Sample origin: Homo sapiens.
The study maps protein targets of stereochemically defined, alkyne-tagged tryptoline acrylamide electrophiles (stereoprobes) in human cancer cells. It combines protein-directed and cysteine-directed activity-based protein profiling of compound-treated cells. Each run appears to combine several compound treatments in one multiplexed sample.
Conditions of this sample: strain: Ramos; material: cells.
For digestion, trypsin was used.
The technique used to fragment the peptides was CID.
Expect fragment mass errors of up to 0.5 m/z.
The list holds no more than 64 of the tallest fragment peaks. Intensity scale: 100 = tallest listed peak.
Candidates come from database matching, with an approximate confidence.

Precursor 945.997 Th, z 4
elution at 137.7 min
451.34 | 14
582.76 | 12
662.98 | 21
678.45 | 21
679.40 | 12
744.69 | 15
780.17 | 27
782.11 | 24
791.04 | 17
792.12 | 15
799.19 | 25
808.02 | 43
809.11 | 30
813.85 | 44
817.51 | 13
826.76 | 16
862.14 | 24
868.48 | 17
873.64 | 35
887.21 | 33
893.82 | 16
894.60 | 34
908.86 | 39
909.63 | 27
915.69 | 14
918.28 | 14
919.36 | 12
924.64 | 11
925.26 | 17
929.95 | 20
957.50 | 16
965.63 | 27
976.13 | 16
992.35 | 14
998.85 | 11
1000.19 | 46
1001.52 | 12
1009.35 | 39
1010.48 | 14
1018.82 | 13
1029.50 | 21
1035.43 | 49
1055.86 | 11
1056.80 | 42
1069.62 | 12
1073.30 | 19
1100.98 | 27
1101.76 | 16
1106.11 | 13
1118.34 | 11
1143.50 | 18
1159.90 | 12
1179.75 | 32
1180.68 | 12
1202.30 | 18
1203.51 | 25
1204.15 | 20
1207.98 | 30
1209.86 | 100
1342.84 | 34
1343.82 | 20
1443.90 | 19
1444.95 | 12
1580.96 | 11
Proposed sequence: [+304.2071]-K[+304.2071]IESEEYEEALSLAHTYGLDTDLVYQR
Probability: 99%
Not ruled out: none
Elemental formula: C156[13C]14H264N36[15N]4O56
Monoisotopic mass: 3779.9391 Da
Matched intensity: 42%
Bond coverage: 14 of 26
Protein's organism: Homo sapiens
Neutral mass: 3779.959 Da
Interpreted peaks: {"678.45": "y5", "894.60": "y7", "1179.75": "y10", "1342.84": "y11", "1443.90": "y12", "1580.96": "y13", "791.04": "y13++", "826.76": "y14++", "1018.82": "y18++", "662.98": "b6++", "744.69": "b7++", "873.64": "b9++", "965.63": "b11++", "868.48": "b17+++", "887.21": "b18+++", "925.26": "b19+++", "1035.43": "b22+++", "1073.30": "b23+++", "1056.80": "b13-H2O++", "813.85": "b16+++ or y21-H2O+++", "1009.35": "b12++ or y8", "679.40": "y5 isotope", "1180.68": "y10 isotope", "1343.82": "y11 isotope", "1444.95": "y12 isotope"}